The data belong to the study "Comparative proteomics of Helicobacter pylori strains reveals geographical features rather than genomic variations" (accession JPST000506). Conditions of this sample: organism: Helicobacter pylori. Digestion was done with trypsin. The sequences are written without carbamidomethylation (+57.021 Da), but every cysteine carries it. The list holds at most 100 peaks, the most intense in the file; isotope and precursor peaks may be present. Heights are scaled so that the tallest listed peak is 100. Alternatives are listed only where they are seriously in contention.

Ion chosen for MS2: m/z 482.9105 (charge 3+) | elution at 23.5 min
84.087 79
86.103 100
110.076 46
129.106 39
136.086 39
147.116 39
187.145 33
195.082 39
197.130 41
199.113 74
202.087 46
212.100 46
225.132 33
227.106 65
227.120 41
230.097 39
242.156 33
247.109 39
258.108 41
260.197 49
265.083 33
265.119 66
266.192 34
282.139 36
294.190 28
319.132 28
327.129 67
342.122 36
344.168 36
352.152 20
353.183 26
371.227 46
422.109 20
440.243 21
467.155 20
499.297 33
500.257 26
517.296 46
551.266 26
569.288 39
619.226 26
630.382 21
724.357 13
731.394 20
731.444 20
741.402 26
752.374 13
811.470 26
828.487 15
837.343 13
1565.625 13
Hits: {"NDPEYPTIQEIK": "98%"}
Mods: none; Molecular formula: C64H99N15O23; Calculated mass: 1445.7038 Da; Error: +4.0 ppm; Explained intensity: 28%
Explained peaks: 147.116 -> y1, 260.197 -> y2, 517.296 -> y4, 630.382 -> y5, 731.444 -> y6, 828.487 -> y7, 327.129 -> b3, 619.226 -> b5, 371.227 -> y3-H2O, 499.297 -> y4-H2O, 500.257 -> y4-NH3, 811.470 -> y7-NH3, 202.087 -> a2, 440.243 -> int PTIQ, 569.288 -> int PTIQE